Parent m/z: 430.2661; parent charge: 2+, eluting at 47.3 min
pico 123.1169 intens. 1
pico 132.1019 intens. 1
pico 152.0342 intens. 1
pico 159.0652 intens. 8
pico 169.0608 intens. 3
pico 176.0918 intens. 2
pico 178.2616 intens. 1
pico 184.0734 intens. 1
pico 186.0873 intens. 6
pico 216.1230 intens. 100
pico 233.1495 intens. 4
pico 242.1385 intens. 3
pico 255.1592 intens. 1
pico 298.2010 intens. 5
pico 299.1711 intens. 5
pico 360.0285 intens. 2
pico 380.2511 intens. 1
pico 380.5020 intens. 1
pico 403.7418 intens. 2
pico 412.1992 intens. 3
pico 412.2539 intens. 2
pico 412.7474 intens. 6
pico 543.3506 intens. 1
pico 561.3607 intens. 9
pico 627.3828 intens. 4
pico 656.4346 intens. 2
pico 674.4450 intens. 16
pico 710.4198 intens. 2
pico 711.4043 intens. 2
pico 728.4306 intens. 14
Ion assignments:
m/z 132.1019: y1 +I
m/z 233.1495: y2 +T
m/z 561.3607: y5 +KSL
m/z 674.4450: y6 +L
m/z 186.0873: b2 +GQ
m/z 299.1711: b3 +L
m/z 627.3828: b6 +KSL
m/z 728.4306: b7 +T
m/z 543.3506: y5-H2O
m/z 656.4346: y6-H2O
m/z 169.0608: b2-NH3
m/z 710.4198: b7-H2O
m/z 711.4043: b7-NH3
Shortlist:
#1 GQLKSLTI | 0.99
Chemical formula: C38H70N10O12
Mass error: +0.2 ppm
Share of listed intensity explained: 33%
Bonds covered: 4 of 7
Organism: Homo sapiens
Measured neutral mass: 858.518 Da
Stretches of unproven order: G1-Q2, K4-L6

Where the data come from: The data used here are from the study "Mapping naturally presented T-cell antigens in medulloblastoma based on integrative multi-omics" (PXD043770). Sample source (organism): Homo sapiens. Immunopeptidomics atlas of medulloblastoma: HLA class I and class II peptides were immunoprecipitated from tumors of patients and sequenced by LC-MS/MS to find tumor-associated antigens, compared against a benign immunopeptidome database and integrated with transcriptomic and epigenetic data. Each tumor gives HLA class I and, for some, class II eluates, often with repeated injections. Experimental condition: material: brain tumor tissue; clinical group: medulloblastoma; extract: HLA class I immunoprecipitation (W6/32). Protease: none. The mass spectrometer used was Orbitrap Fusion Lumos, with CID as the fragmentation method.